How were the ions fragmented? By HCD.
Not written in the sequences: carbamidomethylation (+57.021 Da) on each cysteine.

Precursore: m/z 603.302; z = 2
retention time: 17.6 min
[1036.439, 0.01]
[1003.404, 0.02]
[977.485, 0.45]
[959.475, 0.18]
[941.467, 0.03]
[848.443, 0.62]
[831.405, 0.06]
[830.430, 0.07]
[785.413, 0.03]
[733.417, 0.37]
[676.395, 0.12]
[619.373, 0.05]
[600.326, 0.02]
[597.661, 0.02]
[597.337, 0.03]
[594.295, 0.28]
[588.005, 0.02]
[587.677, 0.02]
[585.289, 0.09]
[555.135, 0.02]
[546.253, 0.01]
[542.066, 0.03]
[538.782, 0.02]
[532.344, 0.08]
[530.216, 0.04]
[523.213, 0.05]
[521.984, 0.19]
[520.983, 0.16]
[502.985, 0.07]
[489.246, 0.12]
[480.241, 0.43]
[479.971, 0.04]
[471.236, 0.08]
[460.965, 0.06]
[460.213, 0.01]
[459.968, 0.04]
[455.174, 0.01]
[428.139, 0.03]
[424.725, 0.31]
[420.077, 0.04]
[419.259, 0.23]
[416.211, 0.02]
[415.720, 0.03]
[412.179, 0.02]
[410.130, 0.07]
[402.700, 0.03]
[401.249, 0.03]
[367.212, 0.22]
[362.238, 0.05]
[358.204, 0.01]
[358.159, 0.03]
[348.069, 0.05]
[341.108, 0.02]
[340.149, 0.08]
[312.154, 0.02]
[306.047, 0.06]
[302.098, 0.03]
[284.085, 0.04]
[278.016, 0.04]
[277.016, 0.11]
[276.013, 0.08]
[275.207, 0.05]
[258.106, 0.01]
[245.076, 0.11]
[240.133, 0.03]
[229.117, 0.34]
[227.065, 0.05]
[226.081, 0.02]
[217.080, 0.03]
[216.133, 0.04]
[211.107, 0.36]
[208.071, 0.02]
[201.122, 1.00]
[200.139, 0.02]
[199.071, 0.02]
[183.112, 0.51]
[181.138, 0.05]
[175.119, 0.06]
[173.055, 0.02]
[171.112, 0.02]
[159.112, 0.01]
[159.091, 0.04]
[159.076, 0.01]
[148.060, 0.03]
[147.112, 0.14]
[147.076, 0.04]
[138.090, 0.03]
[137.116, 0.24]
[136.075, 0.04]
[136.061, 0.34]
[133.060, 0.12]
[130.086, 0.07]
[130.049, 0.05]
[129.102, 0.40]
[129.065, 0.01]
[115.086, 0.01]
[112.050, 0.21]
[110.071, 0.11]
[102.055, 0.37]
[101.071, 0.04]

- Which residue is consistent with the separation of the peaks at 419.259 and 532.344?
  That is a gap of 113.085, so it matches leucine or isoleucine (L/I) (residue mass 113.084).

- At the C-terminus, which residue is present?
  It is lysine (K).

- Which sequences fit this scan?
  1. EVEN[+0.9840]GGSLGSKK (0.99)

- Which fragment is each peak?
  a2 201.122, y9 848.443, y10 977.485, y10-H2O²⁺ 480.241, y1-H2O 129.102, a1 102.055, y8 733.417, b2-H2O 211.107, b2 229.117, y9²⁺ 424.725, parent-H2O²⁺ 594.295, y4 419.259, y8²⁺ 367.212, y10-H2O 959.475, y1 147.112, y10²⁺ 489.246, y7 676.395, EN[+0.9840] internal 245.076, y5 532.344, b3-H2O 340.149, y1-NH3 130.086, y9-H2O 830.430, EN[+0.9840]-H2O internal 227.065, y6 619.373, y2 275.207, y3 362.238, EN[+0.9840]G-H2O internal 284.085, SK internal 216.133, y9-H2O²⁺ 415.720, b3 358.159, EN[+0.9840]-CO internal 217.080, EN[+0.9840]G internal 302.098, y4-H2O 401.249, LG internal 171.112, y9-NH3²⁺ 416.211, y11²⁺ 538.782, N[+0.9840]G internal 173.055, y8-H2O²⁺ 358.204, b4-H2O 455.174